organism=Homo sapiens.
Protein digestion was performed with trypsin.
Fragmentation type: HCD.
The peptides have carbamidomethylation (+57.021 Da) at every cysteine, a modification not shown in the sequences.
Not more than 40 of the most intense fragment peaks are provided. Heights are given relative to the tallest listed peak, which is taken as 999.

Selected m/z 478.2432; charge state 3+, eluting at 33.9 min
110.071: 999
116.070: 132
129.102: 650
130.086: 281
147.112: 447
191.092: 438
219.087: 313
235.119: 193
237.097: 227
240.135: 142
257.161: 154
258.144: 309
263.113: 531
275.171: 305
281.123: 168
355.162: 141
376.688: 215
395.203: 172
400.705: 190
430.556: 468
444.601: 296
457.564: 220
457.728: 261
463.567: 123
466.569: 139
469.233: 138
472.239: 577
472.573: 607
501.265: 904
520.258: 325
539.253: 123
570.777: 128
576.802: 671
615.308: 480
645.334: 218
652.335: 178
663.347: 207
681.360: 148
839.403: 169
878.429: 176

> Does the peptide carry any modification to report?
Yes, the peptide bears acetylation on the N-terminus.

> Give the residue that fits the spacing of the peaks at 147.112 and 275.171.
Subtraction gives 128.059, which matches the residue mass of glutamine (Q) (128.059).

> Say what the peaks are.
y1 at 147.11, y2 at 275.17, y4 at 501.27, y5 at 615.31, y6(2+) at 376.69, y7 at 839.40, y9(2+) at 520.26, y10(2+) at 576.80, y11(2+) at 645.33, y11(3+) at 430.56, b2 at 281.12, b6 at 681.36, y1-H2O at 129.10, y1-NH3 at 130.09, y2-H2O at 257.16, y2-NH3 at 258.14, b2-H2O at 263.11, b6-H2O at 663.35, b7-H2O(2+) at 400.71, b8-H2O(2+) at 457.73, b10-H2O(2+) at 570.78, a1 at 116.07, precursor-H2O(3+) at 472.24, internal-PEQ at 355.16, immonium H at 110.07, precursor-H2O(3+) iso1 at 472.57

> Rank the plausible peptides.
(ac)-THLSLSHNPEQK
Estimated confidence: 0.99